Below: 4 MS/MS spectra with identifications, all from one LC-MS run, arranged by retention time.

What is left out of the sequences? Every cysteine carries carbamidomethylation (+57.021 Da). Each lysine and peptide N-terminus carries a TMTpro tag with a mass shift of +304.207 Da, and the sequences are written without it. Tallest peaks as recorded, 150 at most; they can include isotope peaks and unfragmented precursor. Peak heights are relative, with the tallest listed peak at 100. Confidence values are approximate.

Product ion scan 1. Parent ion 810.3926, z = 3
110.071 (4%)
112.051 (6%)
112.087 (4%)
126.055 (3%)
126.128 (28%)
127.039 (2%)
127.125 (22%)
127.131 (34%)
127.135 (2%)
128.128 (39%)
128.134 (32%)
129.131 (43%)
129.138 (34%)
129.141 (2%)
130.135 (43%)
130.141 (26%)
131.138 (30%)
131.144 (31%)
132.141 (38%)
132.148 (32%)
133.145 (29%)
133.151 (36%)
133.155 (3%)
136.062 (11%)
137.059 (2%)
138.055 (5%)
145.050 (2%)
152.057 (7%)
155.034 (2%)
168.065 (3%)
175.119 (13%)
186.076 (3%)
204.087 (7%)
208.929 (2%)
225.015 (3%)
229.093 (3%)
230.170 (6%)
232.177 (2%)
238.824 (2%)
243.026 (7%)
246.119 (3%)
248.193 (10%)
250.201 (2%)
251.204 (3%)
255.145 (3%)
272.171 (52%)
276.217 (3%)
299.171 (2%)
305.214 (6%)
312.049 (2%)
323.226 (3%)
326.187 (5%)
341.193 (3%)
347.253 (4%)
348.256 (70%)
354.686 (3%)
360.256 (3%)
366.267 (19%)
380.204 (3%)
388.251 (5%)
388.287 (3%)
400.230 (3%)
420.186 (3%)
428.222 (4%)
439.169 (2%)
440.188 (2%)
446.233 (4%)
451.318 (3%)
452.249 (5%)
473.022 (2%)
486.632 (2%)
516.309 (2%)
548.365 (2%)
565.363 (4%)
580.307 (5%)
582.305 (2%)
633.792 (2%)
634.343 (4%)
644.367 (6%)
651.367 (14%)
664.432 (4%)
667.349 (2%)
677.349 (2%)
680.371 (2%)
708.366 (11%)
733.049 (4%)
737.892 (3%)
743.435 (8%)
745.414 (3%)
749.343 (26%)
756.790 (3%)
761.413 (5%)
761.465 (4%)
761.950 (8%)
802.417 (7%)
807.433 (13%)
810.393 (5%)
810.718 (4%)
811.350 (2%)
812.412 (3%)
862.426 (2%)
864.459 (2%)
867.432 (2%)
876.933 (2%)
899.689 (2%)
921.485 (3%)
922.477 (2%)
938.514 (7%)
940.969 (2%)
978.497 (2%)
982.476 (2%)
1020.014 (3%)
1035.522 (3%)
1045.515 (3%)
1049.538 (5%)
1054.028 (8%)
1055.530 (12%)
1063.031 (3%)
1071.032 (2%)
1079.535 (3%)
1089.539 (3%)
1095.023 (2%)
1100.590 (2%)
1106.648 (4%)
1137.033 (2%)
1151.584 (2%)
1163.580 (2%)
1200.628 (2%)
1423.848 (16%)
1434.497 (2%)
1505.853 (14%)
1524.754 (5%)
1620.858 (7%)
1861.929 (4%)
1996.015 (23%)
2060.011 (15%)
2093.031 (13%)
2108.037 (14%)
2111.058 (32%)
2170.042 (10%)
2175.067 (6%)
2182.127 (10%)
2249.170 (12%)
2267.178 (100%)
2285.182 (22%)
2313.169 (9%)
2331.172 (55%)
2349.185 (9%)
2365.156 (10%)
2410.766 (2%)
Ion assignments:
y1 +R 175.12
y2 +P 272.17
y3 +S[Phospho] 439.17
y6 +PGR 749.34
y7 +L 862.43
y11++ 633.79
b1 +M[Oxidation] 452.25
b2 +Q 580.31
b3 +Q 708.37
b4 +V 807.43
b5 +G 864.46
b6 +G 921.49
b7 +G 978.50
b8 +G 1035.52
b9 +Q 1163.58
y2-NH3 255.15
y3-H3PO4 341.19
y6-H3PO4 651.37
y6-H3PO4++ 326.19
y9-H3PO4 938.51
y13-H3PO4++ 677.35
y16-H3PO4 1524.75
y17-H3PO4++ 812.41
b2-CH4SO 516.31
b3-CH4SO 644.37
b4-CH4SO 743.44
b10-CH4SO 1200.63
b18-H3PO4 2060.01
a3 680.37
precursor+++ 810.39
int GGGG 229.09
Imm-R-NH3 112.09
intact tag 305.21
reporter 126.13
reporter 127.13
reporter 127.13
reporter 127.14
reporter 128.13
reporter 128.13
reporter 129.13
reporter 129.14
reporter 129.14
reporter 130.14
reporter 130.14
reporter 131.14
reporter 131.14
reporter 132.14
reporter 132.15
reporter 133.15
reporter 133.15
reporter 133.16
Best hit: M[Oxidation]QQVGGGGQTESSLPGRS[Phospho]PR
How sure: high
Calculated mass: 2428.1491 Da
Organism: Rattus norvegicus

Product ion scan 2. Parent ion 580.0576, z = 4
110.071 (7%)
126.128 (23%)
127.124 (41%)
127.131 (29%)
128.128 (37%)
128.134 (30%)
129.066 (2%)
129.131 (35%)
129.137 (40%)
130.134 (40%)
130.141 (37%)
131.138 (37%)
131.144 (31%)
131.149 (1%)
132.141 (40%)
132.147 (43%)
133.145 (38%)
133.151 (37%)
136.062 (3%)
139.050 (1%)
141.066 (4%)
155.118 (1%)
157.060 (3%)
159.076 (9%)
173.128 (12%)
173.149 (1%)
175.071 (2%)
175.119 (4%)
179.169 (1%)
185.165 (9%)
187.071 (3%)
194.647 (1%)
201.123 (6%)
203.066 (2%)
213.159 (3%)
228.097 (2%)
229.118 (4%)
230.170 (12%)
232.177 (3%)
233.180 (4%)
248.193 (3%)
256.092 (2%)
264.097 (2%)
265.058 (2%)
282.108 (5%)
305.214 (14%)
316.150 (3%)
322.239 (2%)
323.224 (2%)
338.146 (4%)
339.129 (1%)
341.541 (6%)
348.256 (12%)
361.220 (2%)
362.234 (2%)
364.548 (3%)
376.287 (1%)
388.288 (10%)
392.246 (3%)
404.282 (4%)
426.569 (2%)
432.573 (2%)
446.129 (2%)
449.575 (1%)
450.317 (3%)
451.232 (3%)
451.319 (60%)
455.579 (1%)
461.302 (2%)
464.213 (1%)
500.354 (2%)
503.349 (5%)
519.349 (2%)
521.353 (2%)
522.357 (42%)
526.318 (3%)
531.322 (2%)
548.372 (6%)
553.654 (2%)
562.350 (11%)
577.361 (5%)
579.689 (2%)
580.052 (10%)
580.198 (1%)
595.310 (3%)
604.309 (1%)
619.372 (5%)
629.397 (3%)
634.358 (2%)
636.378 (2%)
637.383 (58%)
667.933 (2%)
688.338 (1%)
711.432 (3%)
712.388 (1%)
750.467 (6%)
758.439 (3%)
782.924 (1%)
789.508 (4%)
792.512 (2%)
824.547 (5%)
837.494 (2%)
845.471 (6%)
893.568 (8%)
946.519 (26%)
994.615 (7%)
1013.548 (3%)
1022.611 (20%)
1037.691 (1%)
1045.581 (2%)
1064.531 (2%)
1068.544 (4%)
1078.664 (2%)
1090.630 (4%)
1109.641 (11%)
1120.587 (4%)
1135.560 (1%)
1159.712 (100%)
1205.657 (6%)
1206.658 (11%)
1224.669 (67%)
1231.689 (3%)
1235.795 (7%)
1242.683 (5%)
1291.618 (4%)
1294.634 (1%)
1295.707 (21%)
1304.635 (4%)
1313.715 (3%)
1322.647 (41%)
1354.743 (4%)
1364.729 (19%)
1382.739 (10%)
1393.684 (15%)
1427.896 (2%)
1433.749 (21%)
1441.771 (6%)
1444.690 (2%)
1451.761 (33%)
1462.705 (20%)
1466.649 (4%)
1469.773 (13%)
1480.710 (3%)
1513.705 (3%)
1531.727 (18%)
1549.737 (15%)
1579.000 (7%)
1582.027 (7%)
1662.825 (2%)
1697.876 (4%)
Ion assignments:
y1 +K 451.32
y2 +A 522.36
y3 +D 637.38
y4 +L 750.47
y5 +S 837.49
b1 +S 392.25
b2 +K 824.55
b4 +S[Phospho]E 1120.59
b5++ +S 604.31
b6 +D 1322.65
b7 +A 1393.68
b8 +S 1480.71
y3-H2O 619.37
b3-H3PO4 893.57
b4-H3PO4 1022.61
b5-H3PO4 1109.64
b5-H2O++ 595.31
b6-H3PO4 1224.67
b6-H2O 1304.64
b7-H3PO4 1295.71
b7-H2O++ 688.34
b8-H3PO4 1382.74
b8-H2O 1462.71
b9-H3PO4 1469.77
b9-H2O 1549.74
b10-H2O 1662.83
b11-H3PO4 1697.88
int AS-H2O 141.07
int SS-H2O 157.06
int AS 159.08
int SL-CO 173.13
int SS 175.07
int DA 187.07
int SL 201.12
int SD 203.07
int LD 229.12
int SLD 316.15
intact tag 305.21
reporter 126.13
reporter 127.12
reporter 127.13
reporter 128.13
reporter 128.13
reporter 129.13
reporter 129.14
reporter 130.13
reporter 130.14
reporter 131.14
reporter 131.14
reporter 131.15
reporter 132.14
reporter 132.15
reporter 133.15
reporter 133.15
Best hit: SKS[Phospho]ESDASSLDAK
How sure: fairly high
Calculated mass: 2316.2032 Da

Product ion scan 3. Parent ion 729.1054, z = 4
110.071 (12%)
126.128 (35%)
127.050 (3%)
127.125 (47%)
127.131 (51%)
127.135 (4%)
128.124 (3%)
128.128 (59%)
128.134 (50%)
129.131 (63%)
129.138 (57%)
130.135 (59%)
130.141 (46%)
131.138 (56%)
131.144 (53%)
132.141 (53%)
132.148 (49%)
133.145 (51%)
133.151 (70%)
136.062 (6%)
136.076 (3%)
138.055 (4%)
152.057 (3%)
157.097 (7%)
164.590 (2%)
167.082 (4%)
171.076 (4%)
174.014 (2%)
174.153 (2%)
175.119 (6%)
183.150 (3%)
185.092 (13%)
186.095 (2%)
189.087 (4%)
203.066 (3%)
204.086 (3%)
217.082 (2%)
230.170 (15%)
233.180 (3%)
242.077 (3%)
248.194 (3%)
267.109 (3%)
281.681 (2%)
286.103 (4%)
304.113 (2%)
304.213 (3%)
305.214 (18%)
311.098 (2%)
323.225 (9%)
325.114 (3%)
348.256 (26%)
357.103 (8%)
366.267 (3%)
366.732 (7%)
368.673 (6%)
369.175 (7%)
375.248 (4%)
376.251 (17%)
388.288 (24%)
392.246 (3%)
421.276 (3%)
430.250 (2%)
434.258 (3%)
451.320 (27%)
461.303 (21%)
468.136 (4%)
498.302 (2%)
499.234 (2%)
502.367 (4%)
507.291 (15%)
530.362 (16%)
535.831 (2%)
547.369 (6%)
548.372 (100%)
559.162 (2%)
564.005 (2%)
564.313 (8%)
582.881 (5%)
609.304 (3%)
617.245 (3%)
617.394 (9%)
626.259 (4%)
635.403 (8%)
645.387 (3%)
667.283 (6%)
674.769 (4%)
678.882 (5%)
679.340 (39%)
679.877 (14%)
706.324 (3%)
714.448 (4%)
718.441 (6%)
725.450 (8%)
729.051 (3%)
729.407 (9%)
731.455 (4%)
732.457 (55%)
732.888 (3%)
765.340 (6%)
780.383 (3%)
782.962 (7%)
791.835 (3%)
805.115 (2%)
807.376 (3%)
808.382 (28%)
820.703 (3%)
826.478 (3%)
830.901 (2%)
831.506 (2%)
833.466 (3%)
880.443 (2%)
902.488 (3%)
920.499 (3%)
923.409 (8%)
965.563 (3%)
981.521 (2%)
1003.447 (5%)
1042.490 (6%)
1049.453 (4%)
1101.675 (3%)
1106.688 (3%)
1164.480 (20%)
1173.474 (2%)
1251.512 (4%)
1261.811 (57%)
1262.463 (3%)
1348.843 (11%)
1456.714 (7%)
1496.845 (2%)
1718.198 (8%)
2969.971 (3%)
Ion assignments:
y1 +K 451.32
y2 +P 548.37
y3 +S 635.40
y4 +P 732.46
y4++ 366.73
y5++ +K 582.88
y6 +P 1261.81
y6+++ 421.28
y7 +S 1348.84
y8++ +T 725.45
y9++ +D 782.96
y10++ +S 826.48
b1 +A 376.25
b2 +M 507.29
b3 +G 564.31
b4 +D 679.34
b5 +E 808.38
b6 +D 923.41
b9 +S[Phospho]GD 1262.46
y2-H2O 530.36
y3-H2O 617.39
y4-H2O 714.45
b8-H3PO4 1049.45
b9-H3PO4 1164.48
b10-H3PO4 1251.51
b15-H3PO4++ 1042.49
a1 348.26
a5 780.38
int SP-CO 157.10
int SP-H2O 167.08
int TS-H2O 171.08
int SP 185.09
int TS 189.09
int DS 203.07
int DT 217.08
int SDT-H2O 286.10
int SDT 304.11
int TSPK 718.44
intact tag 305.21
reporter 126.13
reporter 127.13
reporter 127.13
reporter 127.14
reporter 128.12
reporter 128.13
reporter 128.13
reporter 129.13
reporter 129.14
reporter 130.14
reporter 130.14
reporter 131.14
reporter 131.14
reporter 132.14
reporter 132.15
reporter 133.15
reporter 133.15
int SP 13C 186.10
Best hit: AMGDEDS[Phospho]GDSDTSPKPSPK
How sure: high
Calculated mass: 2912.3932 Da
Organism: Rattus norvegicus

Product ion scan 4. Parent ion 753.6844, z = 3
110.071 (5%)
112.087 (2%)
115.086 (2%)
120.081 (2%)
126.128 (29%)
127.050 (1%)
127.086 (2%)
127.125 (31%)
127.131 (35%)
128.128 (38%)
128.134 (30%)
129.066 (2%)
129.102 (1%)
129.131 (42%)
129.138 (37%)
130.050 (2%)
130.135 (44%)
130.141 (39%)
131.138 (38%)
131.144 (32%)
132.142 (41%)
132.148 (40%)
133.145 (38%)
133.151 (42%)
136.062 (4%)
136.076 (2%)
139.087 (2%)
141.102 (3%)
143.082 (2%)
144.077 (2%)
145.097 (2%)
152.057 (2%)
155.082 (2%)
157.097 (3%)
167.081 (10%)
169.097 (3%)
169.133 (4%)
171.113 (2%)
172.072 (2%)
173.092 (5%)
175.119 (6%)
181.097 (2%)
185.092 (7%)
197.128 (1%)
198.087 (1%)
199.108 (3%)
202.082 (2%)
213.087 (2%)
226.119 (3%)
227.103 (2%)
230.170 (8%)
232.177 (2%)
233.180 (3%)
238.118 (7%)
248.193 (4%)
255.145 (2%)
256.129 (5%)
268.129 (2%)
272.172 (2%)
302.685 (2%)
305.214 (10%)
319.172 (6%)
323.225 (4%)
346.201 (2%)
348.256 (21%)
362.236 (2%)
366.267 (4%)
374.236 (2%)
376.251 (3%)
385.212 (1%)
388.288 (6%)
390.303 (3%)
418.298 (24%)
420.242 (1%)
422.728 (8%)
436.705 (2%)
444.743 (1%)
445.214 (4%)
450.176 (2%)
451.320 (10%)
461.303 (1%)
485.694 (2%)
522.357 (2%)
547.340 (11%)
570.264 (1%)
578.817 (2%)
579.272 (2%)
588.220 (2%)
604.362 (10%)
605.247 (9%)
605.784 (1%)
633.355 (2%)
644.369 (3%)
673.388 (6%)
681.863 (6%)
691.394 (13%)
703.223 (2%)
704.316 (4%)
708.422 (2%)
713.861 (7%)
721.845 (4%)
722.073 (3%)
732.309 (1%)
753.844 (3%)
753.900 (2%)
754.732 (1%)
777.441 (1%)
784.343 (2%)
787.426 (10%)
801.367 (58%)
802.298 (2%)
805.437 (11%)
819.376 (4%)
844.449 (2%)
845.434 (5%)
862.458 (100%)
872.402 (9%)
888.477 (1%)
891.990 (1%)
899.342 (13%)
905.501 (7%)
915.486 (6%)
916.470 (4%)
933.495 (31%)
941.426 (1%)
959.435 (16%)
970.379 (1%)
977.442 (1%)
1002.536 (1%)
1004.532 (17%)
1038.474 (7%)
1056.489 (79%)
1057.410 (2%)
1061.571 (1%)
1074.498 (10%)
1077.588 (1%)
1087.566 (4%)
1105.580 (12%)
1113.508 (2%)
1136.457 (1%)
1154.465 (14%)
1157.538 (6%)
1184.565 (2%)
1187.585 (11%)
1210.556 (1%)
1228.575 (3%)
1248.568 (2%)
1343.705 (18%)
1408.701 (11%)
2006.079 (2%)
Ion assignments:
y1 +R 175.12
y3 +GS 319.17
y6 +CGS[Phospho] 703.22
y7 +V 802.30
y8 +P 899.34
y8++ 450.18
y9 +A 970.38
y9++ 485.69
y10 +S 1057.41
y11 +P 1154.47
b1 +I 418.30
b2 +E 547.34
b3 +G 604.36
b4 +S 691.39
b5 +N 805.44
b6 +G 862.46
b7 +A 933.50
b8 +A 1004.53
b9 +T 1105.58
y5-H3PO4 445.21
y6-H3PO4 605.25
y7-H3PO4 704.32
y8-H3PO4 801.37
y9-H3PO4 872.40
y9-H3PO4++ 436.71
y10-H3PO4 959.44
y11-H3PO4 1056.49
y11-H2O 1136.46
y12-H3PO4 1157.54
y12-H3PO4++ 579.27
y13-H3PO4 1228.58
b4-H2O 673.39
b5-H2O 787.43
b6-H2O 844.45
b6-NH3 845.43
b7-H2O 915.49
b7-NH3 916.47
b9-H2O 1087.57
a1 390.30
a5 777.44
a7 905.50
a9 1077.59
int AA-CO 115.09
int GA 129.07
int AP-CO 141.10
int AA 143.08
int NG-CO 144.08
int AT-CO 145.10
int AT-H2O 155.08
int PS-CO 157.10
int PS-H2O 167.08
int AP 169.10
int PV-CO 169.13
int TP-CO 171.11
int NG 172.07
int AT 173.09
int TP-H2O 181.10
int PS 185.09
int PV 197.13
int TP 199.11
int SN 202.08
int PSA-H2O 238.12
int PSA 256.13
Imm-R-NH3 112.09
intact tag 305.21
reporter 126.13
reporter 127.13
reporter 127.13
reporter 128.13
reporter 128.13
reporter 129.13
reporter 129.14
reporter 130.14
reporter 130.14
reporter 131.14
reporter 131.14
reporter 132.14
reporter 132.15
reporter 133.15
reporter 133.15
Best hit: IEGSNGAATPSAPVCGS[Phospho]GSR
How sure: fairly high
Calculated mass: 2258.0323 Da
Organism: Rattus norvegicus

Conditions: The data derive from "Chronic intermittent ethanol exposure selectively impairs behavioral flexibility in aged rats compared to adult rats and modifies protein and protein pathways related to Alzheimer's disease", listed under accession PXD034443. Biological source: Rattus norvegicus. Hippocampus homogenized in 8 M urea/HEPES by sonication, reduced with TCEP, alkylated with iodoacetamide, trypsin digested; TMTpro labelled, fractionated, phosphopeptides enriched for phospho runs; analysed on Q Exactive HF. Recorded for this sample: material: hippocampus; time: aged (70 weeks old at start); extract: phosphopeptide enrichment; tmt mix: ethanol gavage and water gavage rats; fraction: 5. The proteins were cleaved with trypsin. The measurements were made on Q Exactive HF.